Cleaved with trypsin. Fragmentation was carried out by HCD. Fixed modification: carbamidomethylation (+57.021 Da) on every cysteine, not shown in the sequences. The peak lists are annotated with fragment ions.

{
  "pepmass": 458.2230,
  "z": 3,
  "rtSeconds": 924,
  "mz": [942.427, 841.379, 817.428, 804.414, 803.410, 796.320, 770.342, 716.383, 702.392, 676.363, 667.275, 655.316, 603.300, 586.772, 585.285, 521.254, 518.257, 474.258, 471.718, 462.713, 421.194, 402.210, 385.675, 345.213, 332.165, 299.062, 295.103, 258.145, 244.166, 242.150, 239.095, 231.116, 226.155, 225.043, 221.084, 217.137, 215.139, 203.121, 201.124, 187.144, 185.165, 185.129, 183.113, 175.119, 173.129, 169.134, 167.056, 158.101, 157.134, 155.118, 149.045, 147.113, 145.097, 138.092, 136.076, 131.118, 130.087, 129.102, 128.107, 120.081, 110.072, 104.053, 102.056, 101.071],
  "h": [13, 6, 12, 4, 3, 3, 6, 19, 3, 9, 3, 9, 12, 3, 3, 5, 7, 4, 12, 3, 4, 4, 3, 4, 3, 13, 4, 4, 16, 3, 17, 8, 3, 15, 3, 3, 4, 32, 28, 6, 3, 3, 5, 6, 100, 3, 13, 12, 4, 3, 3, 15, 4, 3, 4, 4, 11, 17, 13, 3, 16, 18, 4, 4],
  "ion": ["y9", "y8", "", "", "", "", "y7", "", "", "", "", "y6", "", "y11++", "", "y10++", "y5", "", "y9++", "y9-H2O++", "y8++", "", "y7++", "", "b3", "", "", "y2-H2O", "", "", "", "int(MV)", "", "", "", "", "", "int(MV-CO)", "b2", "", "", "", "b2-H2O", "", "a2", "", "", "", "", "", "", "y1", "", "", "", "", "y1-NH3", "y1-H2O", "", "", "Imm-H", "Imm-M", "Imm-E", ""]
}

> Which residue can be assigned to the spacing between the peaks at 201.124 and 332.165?
They sit 131.041 apart, and that matches methionine (M) (residue mass 131.040).

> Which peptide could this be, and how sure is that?
SLMVTADHGNAEK - 99%

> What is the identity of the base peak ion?
m/z 173.129 is a2: the first 2 residues (SL), charge 1+, minus CO.

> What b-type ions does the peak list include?
b2 and b3.

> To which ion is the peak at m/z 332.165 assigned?
m/z 332.165: b3, the first 3 residues (SLM), charge 1+.